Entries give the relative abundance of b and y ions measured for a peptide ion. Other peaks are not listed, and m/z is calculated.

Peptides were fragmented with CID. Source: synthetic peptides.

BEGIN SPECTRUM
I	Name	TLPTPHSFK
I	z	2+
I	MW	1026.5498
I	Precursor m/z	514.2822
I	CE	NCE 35
• 147.113 = 1 y1
• 215.139 = 9 b2
• 294.181 = 2 y2
• 308.166 = 1 y5²⁺
• 312.192 = 1 b3
• 324.179 = 1 b6²⁺
• 358.690 = 1 y6²⁺
• 367.695 = 1 b7²⁺
• 381.213 = 1 y3
• 407.216 = 100 y7²⁺
• 413.239 = 1 b4
• 441.229 = 1 b8²⁺
• 463.758 = 1 y8²⁺
• 510.292 = 1 b5
• 518.272 = 1 y4
• 615.325 = 3 y5
• 647.351 = 1 b6
• 716.373 = 1 y6
• 734.383 = 1 b7
• 813.425 = 42 y7
• 881.452 = 1 b8
END SPECTRUM

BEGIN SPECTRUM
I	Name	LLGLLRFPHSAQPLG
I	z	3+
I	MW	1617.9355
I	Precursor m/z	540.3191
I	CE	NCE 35
• 189.123 = 1 y2
• 227.175 = 1 b2
• 284.197 = 1 b3
• 286.176 = 5 y3
• 333.737 = 1 b6²⁺
• 355.185 = 1 y7²⁺
• 397.281 = 1 b4
• 414.235 = 1 y4
• 477.246 = 1 y9²⁺
• 485.272 = 1 y5
• 524.327 = 1 b9²⁺
• 555.296 = 1 y10²⁺
• 567.843 = 1 b10²⁺
• 572.304 = 1 y6
• 603.361 = 1 b11²⁺
• 611.838 = 1 y11²⁺
• 667.391 = 100 b12²⁺
• 668.380 = 21 y12²⁺
• 696.891 = 10 y13²⁺
• 709.363 = 1 y7
• 715.917 = 6 b13²⁺
• 753.433 = 1 y14²⁺
• 772.459 = 2 b14²⁺
• 806.416 = 1 y8
• 953.484 = 1 y9
• 1047.646 = 1 b9
END SPECTRUM

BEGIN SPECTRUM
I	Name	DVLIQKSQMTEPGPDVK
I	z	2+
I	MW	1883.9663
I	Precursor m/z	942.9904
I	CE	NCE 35
• 328.187 = 13 b3
• 361.208 = 1 y3
• 441.271 = 7 b4
• 458.261 = 5 y4
• 487.237 = 1 y9²⁺
• 515.282 = 4 y5
• 522.281 = 1 b9²⁺
• 551.266 = 1 y10²⁺
• 569.329 = 4 b5
• 612.335 = 100 y6
• 637.326 = 1 b11²⁺
• 658.829 = 5 y12²⁺
• 697.424 = 3 b6
• 714.364 = 11 b13²⁺
• 741.378 = 9 y7
• 762.890 = 1 b14²⁺
• 779.401 = 16 y14²⁺
• 784.456 = 8 b7
• 835.943 = 10 y15²⁺
• 842.425 = 19 y8
• 869.938 = 2 b16²⁺
• 885.477 = 24 y16²⁺
• 912.515 = 7 b8
• 973.466 = 16 y9
• 1043.555 = 9 b9
• 1101.525 = 9 y10
• 1144.603 = 7 b10
• 1188.557 = 64 y11
• 1273.646 = 42 b11
• 1316.651 = 27 y12
• 1370.698 = 2 b12
• 1427.720 = 12 b13
• 1444.710 = 16 y13
• 1524.773 = 1 b14
• 1557.794 = 4 y14
• 1639.800 = 32 b15
• 1670.878 = 1 y15
• 1738.868 = 2 b16
END SPECTRUM

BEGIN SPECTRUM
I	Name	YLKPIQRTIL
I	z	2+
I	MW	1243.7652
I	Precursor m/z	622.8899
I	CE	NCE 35
• 245.186 = 1 y2
• 277.155 = 3 b2
• 308.197 = 1 b5²⁺
• 346.234 = 1 y3
• 372.226 = 1 b6²⁺
• 372.242 = 1 y6²⁺
• 405.250 = 3 b3
• 420.769 = 2 y7²⁺
• 450.277 = 1 b7²⁺
• 484.816 = 41 y8²⁺
• 500.801 = 3 b8²⁺
• 502.302 = 3 b4
• 502.335 = 3 y4
• 541.358 = 2 y9²⁺
• 557.343 = 23 b9²⁺
• 615.386 = 1 b5
• 630.393 = 2 y5
• 743.445 = 3 b6
• 743.477 = 3 y6
• 840.530 = 100 y7
• 899.546 = 1 b7
• 968.625 = 6 y8
• 1000.594 = 1 b8
• 1081.709 = 1 y9
• 1113.678 = 1 b9
END SPECTRUM

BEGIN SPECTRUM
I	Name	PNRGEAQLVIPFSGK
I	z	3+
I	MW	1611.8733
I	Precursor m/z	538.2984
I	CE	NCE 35
• 204.134 = 2 y2
• 212.103 = 3 b2
• 213.116 = 8 b4²⁺
• 268.147 = 5 y5²⁺
• 291.166 = 11 y3
• 313.156 = 7 b6²⁺
• 324.689 = 6 y6²⁺
• 368.204 = 9 b3
• 374.224 = 4 y7²⁺
• 377.186 = 49 b7²⁺
• 425.226 = 42 b4
• 430.766 = 6 y8²⁺
• 433.728 = 77 b8²⁺
• 438.235 = 6 y4
• 483.262 = 100 b9²⁺
• 530.313 = 20 y10²⁺
• 535.287 = 4 y5
• 539.804 = 1 b10²⁺
• 554.268 = 11 b5
• 588.330 = 3 b11²⁺
• 594.835 = 1 y11²⁺
• 623.346 = 2 y12²⁺
• 625.305 = 9 b6
• 648.372 = 70 y6
• 701.396 = 9 y13²⁺
• 705.380 = 5 b13²⁺
• 733.891 = 13 b14²⁺
• 747.440 = 49 y7
• 753.364 = 12 b7
• 758.418 = 15 y14²⁺
• 860.524 = 18 y8
• 866.448 = 10 b8
• 965.516 = 6 b9
• 988.583 = 2 y9
• 1078.600 = 1 b10
• 1188.662 = 1 y11
END SPECTRUM

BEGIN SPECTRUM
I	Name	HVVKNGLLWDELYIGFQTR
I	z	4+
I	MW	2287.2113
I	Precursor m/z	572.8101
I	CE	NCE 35
• 175.119 = 1 y1
• 193.452 = 1 b5³⁺
• 202.616 = 1 y3²⁺
• 250.154 = 1 b7³⁺
• 276.150 = 6 y4²⁺
• 276.167 = 6 y2
• 304.661 = 3 y5²⁺
• 318.185 = 1 b6²⁺
• 336.203 = 1 b3
• 361.203 = 15 y6²⁺
• 388.217 = 1 b10³⁺
• 404.225 = 7 y3
• 431.231 = 1 b11³⁺
• 431.269 = 1 b8²⁺
• 442.735 = 9 y7²⁺
• 464.298 = 1 b4
• 468.926 = 1 b12³⁺
• 499.277 = 2 y8²⁺
• 523.280 = 27 b13³⁺
• 524.309 = 3 b9²⁺
• 551.294 = 21 y4
• 560.975 = 53 b14³⁺
• 563.798 = 3 y9²⁺
• 579.982 = 6 b15³⁺
• 608.315 = 55 y5
• 621.312 = 1 y10²⁺
• 629.005 = 6 b16³⁺
• 646.343 = 8 b11²⁺
• 671.691 = 1 b17³⁺
• 684.702 = 1 y17³⁺
• 702.885 = 48 b12²⁺
• 705.374 = 4 b18³⁺
• 714.351 = 1 y11²⁺
• 721.399 = 12 y6
• 770.893 = 1 y12²⁺
• 784.417 = 100 b13²⁺
• 827.435 = 1 y13²⁺
• 840.959 = 10 b14²⁺
• 869.470 = 10 b15²⁺
• 884.462 = 3 y7
• 943.004 = 1 b16²⁺
• 997.547 = 1 y8
• 1026.549 = 1 y17²⁺
• 1057.557 = 1 b18²⁺
END SPECTRUM

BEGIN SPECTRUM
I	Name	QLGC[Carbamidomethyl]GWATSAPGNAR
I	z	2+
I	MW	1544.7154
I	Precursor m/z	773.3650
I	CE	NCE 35
• 242.150 = 2 b2
• 246.156 = 2 y2
• 299.171 = 4 b3
• 360.199 = 1 y3
• 387.199 = 3 y8²⁺
• 417.220 = 2 y4
• 422.717 = 1 y9²⁺
• 459.202 = 2 b4
• 514.273 = 100 y5
• 516.224 = 2 b5
• 544.268 = 2 y11²⁺
• 585.310 = 28 y6
• 624.283 = 4 y12²⁺
• 652.794 = 5 y13²⁺
• 672.342 = 33 y7
• 702.303 = 9 b6
• 709.336 = 9 y14²⁺
• 844.427 = 38 y9
• 874.388 = 6 b8
• 961.420 = 5 b9
• 1030.506 = 6 y10
• 1032.457 = 14 b10
• 1087.528 = 11 y11
• 1129.510 = 2 b11
• 1186.531 = 1 b12
• 1247.559 = 3 y12
• 1300.574 = 1 b13
• 1304.580 = 11 y13
• 1371.611 = 1 b14
• 1417.664 = 1 y14
END SPECTRUM

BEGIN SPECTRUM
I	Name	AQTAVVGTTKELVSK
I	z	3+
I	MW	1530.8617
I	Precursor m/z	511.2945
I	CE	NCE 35
• 147.113 = 1 y1
• 167.110 = 1 y3²⁺
• 200.103 = 10 b2
• 234.145 = 1 y2
• 288.174 = 1 y5²⁺
• 301.151 = 3 b3
• 333.213 = 1 y3
• 352.221 = 1 y6²⁺
• 372.188 = 1 b4
• 402.745 = 1 y7²⁺
• 446.297 = 1 y4
• 453.269 = 2 y8²⁺
• 471.256 = 1 b5
• 481.779 = 10 y9²⁺
• 531.314 = 3 y10²⁺
• 543.793 = 1 b11²⁺
• 570.325 = 1 b6
• 575.340 = 1 y5
• 580.848 = 10 y11²⁺
• 616.366 = 17 y12²⁺
• 627.346 = 1 b7
• 649.869 = 1 b13²⁺
• 666.890 = 100 y13²⁺
• 693.385 = 1 b14²⁺
• 703.435 = 1 y6
• 728.394 = 1 b8
• 730.920 = 1 y14²⁺
• 804.483 = 1 y7
• 829.441 = 1 b9
• 905.530 = 1 y8
• 962.552 = 1 y9
• 1061.620 = 1 y10
• 1086.579 = 1 b11
• 1160.688 = 1 y11
• 1199.663 = 1 b12
END SPECTRUM